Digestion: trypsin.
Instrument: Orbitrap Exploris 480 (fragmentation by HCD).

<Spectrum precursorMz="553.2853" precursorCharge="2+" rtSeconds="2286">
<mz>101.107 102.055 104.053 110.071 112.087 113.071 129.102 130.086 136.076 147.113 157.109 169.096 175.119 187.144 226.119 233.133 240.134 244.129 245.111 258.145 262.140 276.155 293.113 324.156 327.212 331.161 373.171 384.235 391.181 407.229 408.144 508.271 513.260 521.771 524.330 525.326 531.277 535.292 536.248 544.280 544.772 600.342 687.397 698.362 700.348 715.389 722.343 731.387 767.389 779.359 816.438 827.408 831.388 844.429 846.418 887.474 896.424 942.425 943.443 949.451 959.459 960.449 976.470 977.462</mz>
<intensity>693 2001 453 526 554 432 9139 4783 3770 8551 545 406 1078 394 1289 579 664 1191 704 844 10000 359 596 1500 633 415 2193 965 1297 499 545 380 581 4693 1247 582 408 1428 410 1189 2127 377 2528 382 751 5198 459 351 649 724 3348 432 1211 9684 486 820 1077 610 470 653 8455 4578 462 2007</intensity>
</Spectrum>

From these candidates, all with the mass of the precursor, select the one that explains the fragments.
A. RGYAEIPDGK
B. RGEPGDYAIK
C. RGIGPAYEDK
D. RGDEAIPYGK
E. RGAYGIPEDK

C, sequence RGIGPAYEDK.

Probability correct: 99%
Peak assignments: 147.113 (y1), 262.140 (y2), 391.181 (y3), 722.343 (y6), 779.359 (y7), 949.451 (y9), 327.212 (b3), 384.235 (b4), 715.389 (b7), 844.429 (b8), 959.459 (b9), 129.102 (y1-H2O), 130.086 (y1-NH3), 244.129 (y2-H2O), 245.111 (y2-NH3), 373.171 (y3-H2O), 535.292 (b6-NH3), 698.362 (b7-NH3), 827.408 (b8-NH3), 942.425 (b9-NH3), 687.397 (a7), 816.438 (a8), 544.280 (precursor-H2O++), 544.772 (precursor-NH3++), 169.096 (PA internal), 226.119 (GPA internal), 293.113 (YE internal), 101.107 (immonium K), 102.055 (immonium E), 112.087 (immonium R-NH3), 136.076 (immonium Y)
Likely co-fragmented peptide: M[+15.9949]LDRPAMEK, 2+, precursor 553.77. Ions: 276.155 (y2), 700.348 (b6), 731.387 (y6), 831.388 (b7), 846.418 (y7)